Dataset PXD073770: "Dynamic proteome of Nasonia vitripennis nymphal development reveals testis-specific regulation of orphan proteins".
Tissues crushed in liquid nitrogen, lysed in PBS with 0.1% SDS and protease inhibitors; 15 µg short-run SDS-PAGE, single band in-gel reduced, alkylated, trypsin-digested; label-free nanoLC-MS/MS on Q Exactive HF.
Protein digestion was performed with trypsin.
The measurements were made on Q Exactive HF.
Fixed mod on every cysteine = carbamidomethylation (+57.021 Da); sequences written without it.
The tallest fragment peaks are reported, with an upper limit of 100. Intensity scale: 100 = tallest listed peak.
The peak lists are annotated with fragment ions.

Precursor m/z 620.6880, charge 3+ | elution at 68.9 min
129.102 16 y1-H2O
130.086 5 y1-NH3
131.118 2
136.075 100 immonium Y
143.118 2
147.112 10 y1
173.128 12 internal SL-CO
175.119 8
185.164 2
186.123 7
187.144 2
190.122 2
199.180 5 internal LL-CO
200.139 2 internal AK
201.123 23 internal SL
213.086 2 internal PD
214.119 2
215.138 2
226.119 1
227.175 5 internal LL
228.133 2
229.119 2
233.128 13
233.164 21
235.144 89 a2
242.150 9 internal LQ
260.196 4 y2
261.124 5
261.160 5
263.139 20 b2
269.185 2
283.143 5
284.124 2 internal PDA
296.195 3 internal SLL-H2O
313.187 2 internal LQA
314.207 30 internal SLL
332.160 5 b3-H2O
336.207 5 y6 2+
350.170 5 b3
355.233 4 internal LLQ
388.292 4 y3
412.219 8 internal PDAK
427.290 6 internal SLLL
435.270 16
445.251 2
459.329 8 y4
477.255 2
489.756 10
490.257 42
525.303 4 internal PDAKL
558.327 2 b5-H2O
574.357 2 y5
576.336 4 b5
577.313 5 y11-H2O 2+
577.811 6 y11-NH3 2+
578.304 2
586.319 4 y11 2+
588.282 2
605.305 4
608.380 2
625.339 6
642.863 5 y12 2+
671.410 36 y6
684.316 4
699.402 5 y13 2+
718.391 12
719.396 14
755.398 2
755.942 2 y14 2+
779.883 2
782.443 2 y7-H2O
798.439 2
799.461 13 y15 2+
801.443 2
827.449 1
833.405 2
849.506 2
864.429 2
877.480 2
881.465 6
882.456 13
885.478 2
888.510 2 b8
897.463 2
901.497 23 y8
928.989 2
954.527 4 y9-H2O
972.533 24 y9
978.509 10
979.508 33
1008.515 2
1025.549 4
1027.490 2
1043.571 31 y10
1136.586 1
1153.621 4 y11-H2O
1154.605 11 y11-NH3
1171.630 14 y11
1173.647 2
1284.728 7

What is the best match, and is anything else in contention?
  YVSLLLQAATEPDAKLK | almost certain

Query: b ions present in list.
b2, b3, b5 and b8.